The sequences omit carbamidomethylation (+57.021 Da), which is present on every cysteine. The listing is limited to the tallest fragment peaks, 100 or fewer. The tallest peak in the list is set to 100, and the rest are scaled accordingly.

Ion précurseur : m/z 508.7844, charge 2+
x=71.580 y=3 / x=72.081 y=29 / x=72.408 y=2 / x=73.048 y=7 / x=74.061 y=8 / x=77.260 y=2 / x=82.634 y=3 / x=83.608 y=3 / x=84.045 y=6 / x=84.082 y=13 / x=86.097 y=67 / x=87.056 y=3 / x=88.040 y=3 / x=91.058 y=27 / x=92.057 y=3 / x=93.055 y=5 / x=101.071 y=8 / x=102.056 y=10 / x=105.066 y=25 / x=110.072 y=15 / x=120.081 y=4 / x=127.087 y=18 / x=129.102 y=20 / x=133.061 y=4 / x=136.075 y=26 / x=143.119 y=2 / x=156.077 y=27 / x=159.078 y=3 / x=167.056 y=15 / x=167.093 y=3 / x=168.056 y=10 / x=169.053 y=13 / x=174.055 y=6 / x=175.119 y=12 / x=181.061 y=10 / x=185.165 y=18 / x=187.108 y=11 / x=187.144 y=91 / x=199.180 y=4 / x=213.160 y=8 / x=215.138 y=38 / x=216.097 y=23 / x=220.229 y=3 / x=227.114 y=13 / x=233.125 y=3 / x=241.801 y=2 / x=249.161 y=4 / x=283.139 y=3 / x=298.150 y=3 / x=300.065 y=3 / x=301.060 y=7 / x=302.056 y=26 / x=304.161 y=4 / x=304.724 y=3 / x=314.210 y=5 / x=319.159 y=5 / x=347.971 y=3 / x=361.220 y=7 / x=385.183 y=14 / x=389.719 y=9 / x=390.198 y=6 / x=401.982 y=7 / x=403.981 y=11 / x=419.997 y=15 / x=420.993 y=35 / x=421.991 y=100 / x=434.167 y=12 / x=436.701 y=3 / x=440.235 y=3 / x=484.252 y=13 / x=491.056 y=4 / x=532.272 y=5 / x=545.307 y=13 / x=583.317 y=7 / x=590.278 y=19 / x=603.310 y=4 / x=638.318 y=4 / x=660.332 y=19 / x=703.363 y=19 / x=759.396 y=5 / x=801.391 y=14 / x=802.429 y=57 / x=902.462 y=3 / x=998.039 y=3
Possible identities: {"TIVLAEAGDK": "98%"}
Modified residues: none | Intensity explained: 36% | Bond coverage: 5 of 9 | Organism: Pseudomonas aeruginosa | Termini: one end was not made by the enzyme | Order not shown by the fragments: T1-I2, A5-E6, G8-K10
Fragment annotation: {"a2": 187.144, "imm L/I": 86.097, "y8": 802.429, "b2": 215.138, "imm V": 72.081, "y1-H2O": 129.102, "y7": 703.363, "y6": 590.278, "imm K-NH3": 84.082, "imm E": 102.056, "a1": 74.061, "y4": 390.198, "imm E-H2O": 84.045, "y3": 319.159, "b3": 314.210, "imm D": 88.040}

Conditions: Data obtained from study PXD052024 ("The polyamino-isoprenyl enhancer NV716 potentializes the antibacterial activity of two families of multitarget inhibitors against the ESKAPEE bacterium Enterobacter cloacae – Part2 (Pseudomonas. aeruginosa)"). The sample under study is from Pseudomonas aeruginosa BWHPSA046. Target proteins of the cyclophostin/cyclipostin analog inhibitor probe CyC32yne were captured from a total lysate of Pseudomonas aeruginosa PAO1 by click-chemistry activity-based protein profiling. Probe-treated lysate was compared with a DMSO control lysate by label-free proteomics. Enzymatic digestion was performed using trypsin. Recorded on Q Exactive Plus. The software merged each recognised isotope cluster into one peak at charge 1.